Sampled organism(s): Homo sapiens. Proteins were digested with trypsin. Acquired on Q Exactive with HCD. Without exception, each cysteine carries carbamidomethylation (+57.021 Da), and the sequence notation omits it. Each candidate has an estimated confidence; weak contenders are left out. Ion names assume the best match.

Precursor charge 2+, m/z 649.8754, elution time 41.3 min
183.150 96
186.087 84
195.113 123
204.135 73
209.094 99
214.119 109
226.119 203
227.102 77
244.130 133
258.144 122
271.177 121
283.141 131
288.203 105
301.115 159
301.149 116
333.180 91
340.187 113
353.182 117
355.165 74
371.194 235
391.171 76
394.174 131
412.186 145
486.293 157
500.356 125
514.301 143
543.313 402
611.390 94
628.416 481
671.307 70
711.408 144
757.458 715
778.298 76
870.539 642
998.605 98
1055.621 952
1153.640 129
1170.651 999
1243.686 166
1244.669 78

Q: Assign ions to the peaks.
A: y2 (288.203); y4 (500.356); y5 (628.416); y6 (757.458); y7 (870.539); y8 (998.605); y9 (1055.621); y10 (1170.651); b2 (244.130); b3 (301.149); y2-NH3 (271.177); y5-NH3 (611.390); b2-H2O (226.119); b2-NH3 (227.102); b3-H2O (283.141); b4-NH3 (412.186); internal GQ (186.087); internal DGQ (301.115); internal QIE-H2O (353.182); internal QIE (371.194)

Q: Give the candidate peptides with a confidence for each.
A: KDGQIEQLVLR
Probability correct: 0.99

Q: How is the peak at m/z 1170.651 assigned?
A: You are looking at y10 at m/z 1170.651, which corresponds to the last 10 residues (DGQIEQLVLR), charge 1+.

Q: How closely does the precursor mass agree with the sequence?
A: Referenced to the computed m/z of 649.8750, the error is +0.7 ppm.

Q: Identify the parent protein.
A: Inactive rhomboid protein 2 (RHBDF2, Q6PJF5), residues 479 to 489.

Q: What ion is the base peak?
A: For m/z 1170.651, the assignment is y10: the last 10 residues (DGQIEQLVLR), charge 1+.